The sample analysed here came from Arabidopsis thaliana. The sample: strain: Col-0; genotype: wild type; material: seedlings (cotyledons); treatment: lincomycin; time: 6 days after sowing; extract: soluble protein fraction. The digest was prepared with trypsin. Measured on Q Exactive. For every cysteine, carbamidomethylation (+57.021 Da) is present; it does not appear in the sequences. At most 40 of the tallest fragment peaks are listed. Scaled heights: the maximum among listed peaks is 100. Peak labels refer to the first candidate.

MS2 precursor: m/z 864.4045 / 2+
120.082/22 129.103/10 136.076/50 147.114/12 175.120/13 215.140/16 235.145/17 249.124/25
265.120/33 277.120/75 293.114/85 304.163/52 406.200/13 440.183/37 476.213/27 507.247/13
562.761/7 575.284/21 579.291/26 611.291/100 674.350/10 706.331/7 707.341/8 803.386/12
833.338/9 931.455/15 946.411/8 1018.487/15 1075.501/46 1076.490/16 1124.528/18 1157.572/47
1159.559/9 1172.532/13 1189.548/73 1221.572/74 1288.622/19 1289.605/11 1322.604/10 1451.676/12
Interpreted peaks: [(175.12, "y1 +R"), (304.16, "y2 +E"), (476.21, "y4 +GD"), (575.28, "y5 +V"), (674.35, "y6 +V"), (803.39, "y7 +E"), (931.46, "y8 +Q"), (1018.49, "y9 +S"), (1075.50, "y10 +G"), (1189.55, "y11 +N"), (1288.62, "y12 +V"), (1451.68, "y13 +Y"), (277.12, "b2 +FE"), (440.18, "b3 +Y"), (1172.53, "y11-NH3"), (249.12, "a2"), (265.12, "int EY-CO"), (293.11, "int EY"), (120.08, "imm. F"), (136.08, "imm. Y")]
Best candidate: FEYVNGSQEVVGDER
Estimated probability: 99%
Modified residues: none | Theoretical neutral mass: 1726.7798 Da | Precursor mass error: +8.4 ppm | Share of listed intensity explained: 60% | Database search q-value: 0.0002 | Protein's organism: Arabidopsis thaliana